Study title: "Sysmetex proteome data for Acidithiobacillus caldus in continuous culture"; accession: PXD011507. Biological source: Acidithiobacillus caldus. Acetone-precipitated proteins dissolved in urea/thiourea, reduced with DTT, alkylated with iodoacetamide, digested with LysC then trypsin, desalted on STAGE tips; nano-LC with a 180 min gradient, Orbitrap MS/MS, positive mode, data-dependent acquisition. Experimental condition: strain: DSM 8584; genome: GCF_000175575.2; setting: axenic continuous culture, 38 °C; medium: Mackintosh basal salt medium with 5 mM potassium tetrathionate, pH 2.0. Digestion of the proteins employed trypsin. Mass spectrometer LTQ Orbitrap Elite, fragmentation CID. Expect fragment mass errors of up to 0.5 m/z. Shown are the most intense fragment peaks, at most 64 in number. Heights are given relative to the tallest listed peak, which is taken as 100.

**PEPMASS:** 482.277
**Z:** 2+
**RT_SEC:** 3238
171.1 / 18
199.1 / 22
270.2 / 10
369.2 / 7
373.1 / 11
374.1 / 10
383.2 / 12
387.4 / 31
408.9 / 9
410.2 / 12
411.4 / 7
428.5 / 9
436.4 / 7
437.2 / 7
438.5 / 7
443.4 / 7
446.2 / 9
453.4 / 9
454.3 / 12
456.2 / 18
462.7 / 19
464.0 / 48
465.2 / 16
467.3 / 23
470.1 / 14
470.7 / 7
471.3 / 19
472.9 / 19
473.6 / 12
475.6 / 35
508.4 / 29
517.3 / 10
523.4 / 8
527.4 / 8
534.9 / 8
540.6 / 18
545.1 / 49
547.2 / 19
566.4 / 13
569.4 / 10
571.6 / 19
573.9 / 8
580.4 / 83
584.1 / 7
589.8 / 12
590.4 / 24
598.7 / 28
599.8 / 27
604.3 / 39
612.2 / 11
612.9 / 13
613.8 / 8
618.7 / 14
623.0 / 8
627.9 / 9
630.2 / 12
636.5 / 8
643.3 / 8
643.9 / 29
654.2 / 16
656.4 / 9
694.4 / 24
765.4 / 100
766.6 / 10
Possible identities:
1. VVAWSVFR (confidence 85%)
2. none of these (confidence 15%)
Molecular formula: C47H70N12O10 | From protein: Uncharacterized protein (BAE27_07695, A0A1E7YMM5) | Position in protein: 22-29 | Species: Acidithiobacillus caldus | Measured neutral mass: 962.539 Da | Order not fixed by the main ion series: S5-R8
Fragment annotation: 765.4: y6, 508.4: y4, 694.4: y5, 199.1: b2, 171.1: a2, 456.2: b4, 383.2: y6++, 270.2: b3, 766.6: y6 isotope